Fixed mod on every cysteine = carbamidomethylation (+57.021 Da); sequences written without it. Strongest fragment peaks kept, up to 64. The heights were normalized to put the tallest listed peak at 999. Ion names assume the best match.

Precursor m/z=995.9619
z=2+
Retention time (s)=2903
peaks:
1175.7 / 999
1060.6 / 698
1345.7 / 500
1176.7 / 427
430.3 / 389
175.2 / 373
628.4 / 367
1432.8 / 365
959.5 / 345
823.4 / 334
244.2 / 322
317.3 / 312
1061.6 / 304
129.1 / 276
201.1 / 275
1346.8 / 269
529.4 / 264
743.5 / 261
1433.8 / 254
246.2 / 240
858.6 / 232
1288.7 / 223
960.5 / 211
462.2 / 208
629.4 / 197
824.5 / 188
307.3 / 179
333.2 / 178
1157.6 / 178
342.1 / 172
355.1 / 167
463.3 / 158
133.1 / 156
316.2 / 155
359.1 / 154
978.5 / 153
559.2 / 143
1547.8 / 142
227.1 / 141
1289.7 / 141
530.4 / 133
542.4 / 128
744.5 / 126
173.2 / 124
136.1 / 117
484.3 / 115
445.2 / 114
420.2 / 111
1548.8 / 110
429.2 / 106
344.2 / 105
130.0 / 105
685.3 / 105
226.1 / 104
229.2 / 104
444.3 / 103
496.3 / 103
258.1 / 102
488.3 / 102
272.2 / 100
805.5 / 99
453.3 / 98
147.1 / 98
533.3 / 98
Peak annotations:
173.2	a2
175.2	y1
201.1	b2
229.2	y2-17
246.2	y2
316.2	b3
317.3	y3
430.3	y4
444.3	b4
529.4	y5
542.4	b5-17
559.2	b5
628.4	y6
629.4	y6 iso1
685.3	b7-18
743.5	y7
744.5	y7 iso1
858.6	y8
959.5	y9
1060.6	y10
1061.6	y10 iso1
1157.6	y11-18
1175.7	y11
1176.7	y11 iso1
1288.7	y12
1289.7	y12 iso1
1345.7	y13
1346.8	y13 iso1
1432.8	y14
1433.8	y14 iso1
1547.8	y15
1548.8	y15 iso1
Ranking:
#1 AEDQDSGLDTTDDVVLAAR, 0.99
Modified residues: none; Chemical formula: C80H131N23O36; Calculated monoisotopic mass: 1989.9127 Da; Precursor error: -1.7 ppm; Explained intensity: 65%; Bonds covered: 17 of 18; Observed mass: 1989.909 Da; Stretches of unproven order: A1-E2

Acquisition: Derived from Exaiptasia diaphana. The sample: material: host tissue fraction (symbionts removed). Digestion enzyme: trypsin. Mass spectrometer: Orbitrap Fusion Lumos. Fragmentation method: HCD. MS2 resolution: low (0.5 m/z tolerance).